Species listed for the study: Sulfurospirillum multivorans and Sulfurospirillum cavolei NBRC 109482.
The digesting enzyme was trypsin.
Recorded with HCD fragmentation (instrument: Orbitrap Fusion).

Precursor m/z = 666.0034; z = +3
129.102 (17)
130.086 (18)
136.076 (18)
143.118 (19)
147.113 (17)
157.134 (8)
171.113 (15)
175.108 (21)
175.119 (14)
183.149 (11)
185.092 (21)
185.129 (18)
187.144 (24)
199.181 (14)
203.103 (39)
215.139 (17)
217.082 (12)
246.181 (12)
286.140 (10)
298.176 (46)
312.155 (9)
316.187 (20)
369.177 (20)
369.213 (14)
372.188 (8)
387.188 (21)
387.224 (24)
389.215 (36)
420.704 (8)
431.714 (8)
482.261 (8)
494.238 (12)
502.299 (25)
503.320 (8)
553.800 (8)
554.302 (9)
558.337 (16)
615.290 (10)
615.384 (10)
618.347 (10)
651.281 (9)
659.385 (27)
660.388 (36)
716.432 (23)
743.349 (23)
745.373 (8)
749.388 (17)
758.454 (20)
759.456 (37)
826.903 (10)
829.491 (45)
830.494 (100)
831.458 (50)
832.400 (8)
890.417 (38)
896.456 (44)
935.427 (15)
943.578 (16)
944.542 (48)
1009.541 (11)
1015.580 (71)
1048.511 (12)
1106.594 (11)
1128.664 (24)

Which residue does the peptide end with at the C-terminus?
Lysine, K.

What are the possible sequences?
YSNHIQFPIFMDKEVK (0.99)

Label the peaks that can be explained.
* 129.102 = y1-H2O
* 130.086 = y1-NH3
* 136.076 = Imm-Y
* 147.113 = y1
* 246.181 = y2
* 494.238 = b8++
* 503.320 = y4
* 553.800 = y9++
* 554.302 = y9++ iso1
* 615.290 = b5
* 618.347 = y5
* 743.349 = b6
* 749.388 = y6
* 890.417 = b7
* 896.456 = y7
* 1009.541 = y8
* 1106.594 = y9
Likely also present: TTIALDTIINQK (2+), giving b2 203.103, b3 316.187, b4 387.224, y3 389.215, y4 502.299, y5 615.384, y6 716.432, y7 831.458, y8 944.542, y9 1015.580, y10 1128.664